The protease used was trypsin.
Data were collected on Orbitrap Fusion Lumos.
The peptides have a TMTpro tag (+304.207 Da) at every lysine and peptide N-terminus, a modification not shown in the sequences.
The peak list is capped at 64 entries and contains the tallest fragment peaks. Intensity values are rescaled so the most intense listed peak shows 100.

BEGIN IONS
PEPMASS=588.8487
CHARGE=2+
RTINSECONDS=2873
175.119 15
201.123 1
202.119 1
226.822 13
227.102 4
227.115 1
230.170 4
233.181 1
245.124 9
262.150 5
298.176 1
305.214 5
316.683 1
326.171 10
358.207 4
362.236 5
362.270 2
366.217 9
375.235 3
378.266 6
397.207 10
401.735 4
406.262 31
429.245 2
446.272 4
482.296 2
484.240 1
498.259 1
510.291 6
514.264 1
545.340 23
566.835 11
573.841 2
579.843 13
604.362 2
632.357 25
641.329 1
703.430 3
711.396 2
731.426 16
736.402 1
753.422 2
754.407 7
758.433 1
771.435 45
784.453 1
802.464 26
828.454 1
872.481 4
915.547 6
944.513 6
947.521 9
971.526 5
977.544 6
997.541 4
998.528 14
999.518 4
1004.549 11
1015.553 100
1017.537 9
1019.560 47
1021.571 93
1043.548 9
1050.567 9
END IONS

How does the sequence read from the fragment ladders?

The precursor at m/z 588.8487, charge 2+, has a neutral mass of 1175.683 Da.

y-ion ladder, read starting at the C-terminus, from H2O plus a proton (19.018):
y1 175.119: +156.101 = R
y2 262.150: +87.031 = S
y3 375.235: +113.085 = L/I
y4 446.272: +71.037 = A
y5 545.340: +99.068 = V
y7 771.435: +226.095 = possibly E + P (order not shown)
Subtract the last y ion from the whole peptide (MH+): 405.26 = T with the terminal +304.21

b ladder from the N-terminus, baseline proton = 1.007:
b1 406.262: +405.255 = T with the terminal +304.21
b3 632.357: +226.095 = possibly E + P (order not shown)
b4 731.426: +99.069 = V
b5 802.464: +71.038 = A
b6 915.547: +113.083 = L/I
Last b ion to whole peptide (MH+, less water): 243.13 = possibly R + S (order not shown)

Partial sequence: T{226.095}VALSR. Leu and Ile weigh the same, so both are written L.

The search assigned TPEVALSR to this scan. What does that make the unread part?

226.095 Da is PE, whose residues add up to 226.095.
Whole peptide: calculated 1175.683 Da, measured 1175.683.

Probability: 99%
Interpreted peaks: y1 at 175.12, y2 at 262.15, y3 at 375.24, y4 at 446.27, y5 at 545.34, y7 at 771.44, b1 at 406.26, b3 at 632.36, b4 at 731.43, b5 at 802.46, b6 at 915.55, y2-NH3 at 245.12, y3-NH3 at 358.21, y4-NH3 at 429.25, y7-H2O at 753.42, y7-NH3 at 754.41, b5-H2O at 784.45, a1 at 378.27, a3 at 604.36, a4 at 703.43, precursor-H2O²⁺ at 579.84, internal PEV at 326.17, internal PEVA at 397.21, internal PEVAL at 510.29, cleaved tag at 305.21